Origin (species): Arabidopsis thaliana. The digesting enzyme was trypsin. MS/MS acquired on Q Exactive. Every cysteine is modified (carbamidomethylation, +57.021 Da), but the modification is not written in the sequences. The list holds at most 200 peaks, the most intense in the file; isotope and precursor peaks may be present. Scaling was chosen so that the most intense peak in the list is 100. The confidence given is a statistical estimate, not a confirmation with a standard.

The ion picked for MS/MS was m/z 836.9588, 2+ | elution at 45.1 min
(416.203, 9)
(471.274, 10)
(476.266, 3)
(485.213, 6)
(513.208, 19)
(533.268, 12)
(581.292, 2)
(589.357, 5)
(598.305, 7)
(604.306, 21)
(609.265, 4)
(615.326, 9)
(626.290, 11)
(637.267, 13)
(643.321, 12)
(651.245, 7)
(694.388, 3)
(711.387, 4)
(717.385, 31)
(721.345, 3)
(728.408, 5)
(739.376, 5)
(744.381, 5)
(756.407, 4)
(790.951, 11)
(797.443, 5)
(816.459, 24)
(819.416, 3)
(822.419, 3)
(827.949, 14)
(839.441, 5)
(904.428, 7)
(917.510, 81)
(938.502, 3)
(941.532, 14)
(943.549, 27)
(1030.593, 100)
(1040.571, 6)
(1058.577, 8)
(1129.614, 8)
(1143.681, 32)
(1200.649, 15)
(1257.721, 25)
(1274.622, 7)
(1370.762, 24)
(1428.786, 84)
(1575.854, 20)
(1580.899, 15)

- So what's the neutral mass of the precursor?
  The calculation (m/z − 1.00728) × 2 returns 1671.903 Da.

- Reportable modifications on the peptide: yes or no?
  Modifications to report: none.

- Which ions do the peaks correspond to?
  y10 at 1030.593; y14 at 1428.786; y9 at 917.510; y11 at 1143.681; y7 at 717.385; y12 at 1257.721; y8 at 816.459; y6 at 604.306; y15 at 1575.854; b5-NH3 at 513.208; parent-H2O(2+) at 827.949; b6 at 643.321; y5 at 533.268; b6-NH3 at 626.290; a6 at 615.326; b7-NH3 at 739.376; a7 at 728.408; b8-H2O at 839.441; b7 at 756.407

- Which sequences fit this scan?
  PFGNNLLTVIAGTAER
P(correct): 0.99

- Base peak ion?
  m/z 1030.593 = y10; the last 10 residues (LTVIAGTAER), charge 1+.

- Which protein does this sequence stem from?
  Chlorophyll a-b binding protein CP26, chloroplastic (LHCB5, Q9XF89), residues 261 to 276 (other genes whose proteins hold it: 2).

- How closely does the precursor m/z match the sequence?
  Against the calculated m/z of 836.9545, the error is +5.2 ppm.